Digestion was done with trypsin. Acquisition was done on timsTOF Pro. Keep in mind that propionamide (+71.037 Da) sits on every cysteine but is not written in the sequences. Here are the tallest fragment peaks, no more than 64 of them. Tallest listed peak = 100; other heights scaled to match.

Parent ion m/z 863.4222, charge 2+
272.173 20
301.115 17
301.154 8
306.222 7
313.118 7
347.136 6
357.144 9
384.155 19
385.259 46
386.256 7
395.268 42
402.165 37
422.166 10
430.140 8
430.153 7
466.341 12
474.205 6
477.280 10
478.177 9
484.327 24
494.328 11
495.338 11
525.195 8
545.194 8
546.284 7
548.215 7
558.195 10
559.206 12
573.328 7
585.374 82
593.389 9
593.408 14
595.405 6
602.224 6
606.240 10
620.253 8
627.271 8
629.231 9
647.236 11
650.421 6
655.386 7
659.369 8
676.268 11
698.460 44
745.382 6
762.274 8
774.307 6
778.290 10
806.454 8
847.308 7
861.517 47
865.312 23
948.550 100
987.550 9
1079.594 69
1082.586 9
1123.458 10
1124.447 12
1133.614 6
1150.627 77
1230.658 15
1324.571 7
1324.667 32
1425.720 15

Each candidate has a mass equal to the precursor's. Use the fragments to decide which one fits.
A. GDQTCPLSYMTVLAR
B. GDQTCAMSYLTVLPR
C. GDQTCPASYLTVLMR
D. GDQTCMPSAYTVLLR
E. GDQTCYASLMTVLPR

B.

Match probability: 99%
Assignments:
948.550: y8
585.374: y5
1150.627: y10
1079.594: y9
861.517: y7
385.259: y3
698.460: y6
402.165: b4
1324.667: y11
484.327: y4
865.312: b8
272.173: y2
384.155: b4-H2O
301.115: b3
1425.720: y12
1124.447: b10-NH3
647.236: b6
558.195: b5-H2O
778.290: b7
1123.458: b10-H2O
629.231: b6-H2O
478.177: TCAM internal
847.308: b8-H2O
1324.571: b12-NH3
1133.614: y10-NH3
347.136: TCA internal
Probably mixed in: LPLAVVGSNTIIEVNGK (2+), giving b4 395.268, b7 650.421, y6 659.369, y9 987.550